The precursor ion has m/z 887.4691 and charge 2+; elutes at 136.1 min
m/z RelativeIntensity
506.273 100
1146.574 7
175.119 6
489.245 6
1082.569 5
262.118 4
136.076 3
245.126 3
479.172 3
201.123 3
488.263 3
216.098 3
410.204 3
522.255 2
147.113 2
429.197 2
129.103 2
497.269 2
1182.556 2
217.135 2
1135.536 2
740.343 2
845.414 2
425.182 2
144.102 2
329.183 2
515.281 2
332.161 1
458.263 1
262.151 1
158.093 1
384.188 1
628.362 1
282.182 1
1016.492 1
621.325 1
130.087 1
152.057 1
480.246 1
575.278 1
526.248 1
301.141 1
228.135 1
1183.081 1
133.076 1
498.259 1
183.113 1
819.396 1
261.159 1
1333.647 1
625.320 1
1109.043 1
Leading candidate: LSVTNIPGIEEVN[+0.9840]M[+15.9949]IK 0.80; alternatively LSVTNIP[+15.9949]GIEEVN[+0.9840]MIK 0.05
These differ only in where the modification sits.
Protein: Transcription factor BTF3 homolog (icd-1, Q18885)
Explained peaks, assuming the first: 129.103 y1-H2O, 130.087 y1-NH3, 147.113 y1, 183.113 b2-H2O, 201.123 b2, 282.182 b3-H2O, 458.263 y4-CH4SO, 497.269 b5-H2O, 498.259 b5-NH3, 515.281 b5, 522.255 y4, 621.325 y5, 628.362 b6, 1082.569 y10-CH4SO, 1146.574 y10

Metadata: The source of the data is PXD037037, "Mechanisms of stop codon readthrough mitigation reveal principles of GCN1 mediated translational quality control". Organisms in this study: Caenorhabditis elegans and Homo sapiens. Digested with trypsin. Instrument used: Q Exactive HF. Fragmentation used: HCD.